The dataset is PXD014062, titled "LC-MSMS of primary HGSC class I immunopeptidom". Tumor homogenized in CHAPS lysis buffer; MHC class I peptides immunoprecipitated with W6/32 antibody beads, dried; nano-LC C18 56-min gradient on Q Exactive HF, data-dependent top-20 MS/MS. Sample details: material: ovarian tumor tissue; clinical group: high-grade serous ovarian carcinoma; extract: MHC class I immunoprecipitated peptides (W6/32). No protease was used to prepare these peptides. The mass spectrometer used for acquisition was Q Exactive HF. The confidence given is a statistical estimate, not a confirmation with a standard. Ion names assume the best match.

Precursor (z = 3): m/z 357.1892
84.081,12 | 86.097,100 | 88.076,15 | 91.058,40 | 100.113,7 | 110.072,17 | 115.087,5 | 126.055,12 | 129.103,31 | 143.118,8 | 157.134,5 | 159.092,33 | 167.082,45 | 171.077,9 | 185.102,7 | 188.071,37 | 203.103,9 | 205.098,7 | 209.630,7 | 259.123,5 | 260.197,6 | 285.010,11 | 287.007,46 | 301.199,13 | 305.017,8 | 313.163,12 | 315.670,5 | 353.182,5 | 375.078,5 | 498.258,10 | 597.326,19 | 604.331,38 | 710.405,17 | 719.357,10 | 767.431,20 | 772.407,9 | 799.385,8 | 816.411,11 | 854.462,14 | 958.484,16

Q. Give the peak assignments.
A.
mz,ion
205.098,y1 +W
498.258,y3 +RH
597.326,y4 +V
710.405,y5 +L
767.431,y6 +G
854.462,y7 +S
86.097,imm L/I
110.072,imm H
159.092,imm W

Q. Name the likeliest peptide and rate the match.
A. QSSGLVRHW, 0.99

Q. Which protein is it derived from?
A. Zinc finger protein with KRAB and SCAN domains 8 (ZKSCAN8, Q15776), residues 333 to 341.

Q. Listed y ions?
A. y1, y3, y4, y5, y6 and y7.

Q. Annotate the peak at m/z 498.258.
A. What appears at m/z 498.258 is y3, namely the last 3 residues (RHW), charge 1+.

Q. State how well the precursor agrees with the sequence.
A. The mass error is -0.7 ppm, as the calculated m/z is 357.1894.